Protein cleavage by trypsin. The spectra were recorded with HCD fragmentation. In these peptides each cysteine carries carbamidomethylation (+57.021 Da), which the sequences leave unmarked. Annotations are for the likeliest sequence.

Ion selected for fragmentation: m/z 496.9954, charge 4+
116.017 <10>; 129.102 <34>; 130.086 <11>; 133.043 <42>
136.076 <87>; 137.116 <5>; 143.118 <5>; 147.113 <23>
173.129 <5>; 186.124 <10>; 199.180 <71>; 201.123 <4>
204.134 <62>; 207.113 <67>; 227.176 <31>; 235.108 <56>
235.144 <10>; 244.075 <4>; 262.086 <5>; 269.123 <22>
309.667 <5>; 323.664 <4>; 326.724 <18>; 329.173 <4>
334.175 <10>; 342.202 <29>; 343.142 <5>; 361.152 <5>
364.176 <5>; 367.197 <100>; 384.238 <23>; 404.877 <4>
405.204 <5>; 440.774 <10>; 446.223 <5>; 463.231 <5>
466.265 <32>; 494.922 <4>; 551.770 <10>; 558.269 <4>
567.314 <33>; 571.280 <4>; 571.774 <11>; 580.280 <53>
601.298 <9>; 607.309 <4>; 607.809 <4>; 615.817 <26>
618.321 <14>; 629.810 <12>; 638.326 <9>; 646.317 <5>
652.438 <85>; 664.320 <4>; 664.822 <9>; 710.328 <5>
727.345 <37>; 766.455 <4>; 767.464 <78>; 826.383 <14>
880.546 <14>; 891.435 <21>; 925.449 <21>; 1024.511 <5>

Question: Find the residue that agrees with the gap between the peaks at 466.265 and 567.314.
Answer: That is a gap of 101.049, so it matches threonine (T) (residue mass 101.048).

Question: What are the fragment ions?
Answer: 129.102 [y1-H2O] | 130.086 [y1-NH3] | 133.043 [C(cam) immonium] | 136.076 [Y immonium] | 147.113 [y1] | 173.129 [int(TV-CO)] | 186.124 [y2-H2O] | 201.123 [int(TV)] | 204.134 [y2] | 207.113 [a2] | 235.108 [b2] | 244.075 [int(CT-H2O)] | 262.086 [int(CT)] | 269.123 [int(PNG)] | 334.175 [b3] | 343.142 [int(VCT-H2O)] | 361.152 [int(VCT)] | 364.176 [y6²⁺] | 367.197 [y3] | 446.223 [b7²⁺] | 466.265 [y4] | 551.770 [b9²⁺] | 558.269 [int(KEHY)] | 567.314 [y5] | 571.280 [b10-H2O²⁺] | 580.280 [b10²⁺] | 629.810 [b11²⁺] | 727.345 [y6] | 891.435 [b7]

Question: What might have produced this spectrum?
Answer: AYVKEHYPNGVCTVYGK (confidence 0.99)

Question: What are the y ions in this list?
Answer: y1, y2, y3, y4, y5 and y6.